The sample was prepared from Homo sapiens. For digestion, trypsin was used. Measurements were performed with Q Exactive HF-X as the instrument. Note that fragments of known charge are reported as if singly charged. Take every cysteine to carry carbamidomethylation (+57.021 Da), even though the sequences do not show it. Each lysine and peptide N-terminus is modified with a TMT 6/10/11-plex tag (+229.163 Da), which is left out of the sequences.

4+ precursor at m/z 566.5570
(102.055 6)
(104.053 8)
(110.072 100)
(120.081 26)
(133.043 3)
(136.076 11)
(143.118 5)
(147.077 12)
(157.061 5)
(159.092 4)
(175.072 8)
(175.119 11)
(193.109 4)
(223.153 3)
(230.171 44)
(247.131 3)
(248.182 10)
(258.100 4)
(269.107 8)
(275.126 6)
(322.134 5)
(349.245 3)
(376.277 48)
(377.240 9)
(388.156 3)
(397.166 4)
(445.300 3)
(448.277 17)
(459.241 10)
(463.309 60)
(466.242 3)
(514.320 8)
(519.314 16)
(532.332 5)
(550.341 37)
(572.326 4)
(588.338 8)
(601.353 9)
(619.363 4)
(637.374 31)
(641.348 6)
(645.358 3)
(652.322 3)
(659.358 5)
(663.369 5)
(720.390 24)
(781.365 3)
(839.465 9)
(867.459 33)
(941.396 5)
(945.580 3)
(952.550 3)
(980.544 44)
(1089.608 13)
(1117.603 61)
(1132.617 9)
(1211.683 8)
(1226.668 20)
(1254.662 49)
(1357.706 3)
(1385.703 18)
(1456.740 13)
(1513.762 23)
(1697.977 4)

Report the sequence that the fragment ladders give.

The precursor sits at m/z 566.5570 with charge 4+, so the neutral mass is 2262.199 Da.

y series, reading in from the C-terminus, initial value water plus a proton (19.018):
y1 376.277: +357.259 = K(+229.16)
y2 463.309: +87.032 = S
y3 550.341: +87.032 = S
y4 637.374: +87.033 = S
Final y -> MH+: 1625.83 = residues left unassigned

b ladder (N-terminus first), start = proton (1.007):
b1 377.240: +376.233 = F with the terminal +229.16
b2 448.277: +71.037 = A
b3 519.314: +71.037 = A
b5 663.369: +144.055 = perhaps G + S (order unknown)
b6 720.390: +57.021 = G
b7 867.459: +147.069 = F
b8 980.544: +113.085 = L/I
b9 1117.603: +137.059 = H
b10 1254.662: +137.059 = H
b11 1385.703: +131.041 = M
b12 1456.740: +71.037 = A
b13 1513.762: +57.022 = G

Joining the ladders at b 1513.762 and y 637.374: 113.08 = L/I

Partial sequence: FAA(144.055 Da)GFLHHMAGLSSSK. Any L could be I.

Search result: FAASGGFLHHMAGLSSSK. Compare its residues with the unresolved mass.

The gap of 144.055 is SG, calculated 144.053.
Calculated mass 2262.199 Da; observed 2262.199 Da.

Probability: 0.99
What each peak is:
110.072  imm. H
1117.603  b9+
463.309  y2+
1254.662  b10+
376.277  y1+
230.171  whole tag
980.544  b8+
550.341  y3+
867.459  b7+
637.374  y4+
120.081  imm. F
720.390  b6+
1513.762  b13+
1226.668  a10+
1385.703  b11+
448.277  b2+
519.314  b3+
1089.608  a9+
1456.740  b12+
147.077  int(SS-CO)
839.465  a7+
377.240  b1+
588.338  b4-H2O+
104.053  imm. M
175.072  int(SS)
269.107  int(HM)
275.126  int(HH)
663.369  b5+
532.332  y3-H2O+
157.061  int(SS-H2O)
397.166  int(HMAG)
619.363  y4-H2O+
445.300  y2-H2O+
247.131  int(HH-CO)
349.245  a1+
1357.706  a11+
645.358  b5-H2O+
952.550  a8+
223.153  y2-H2O++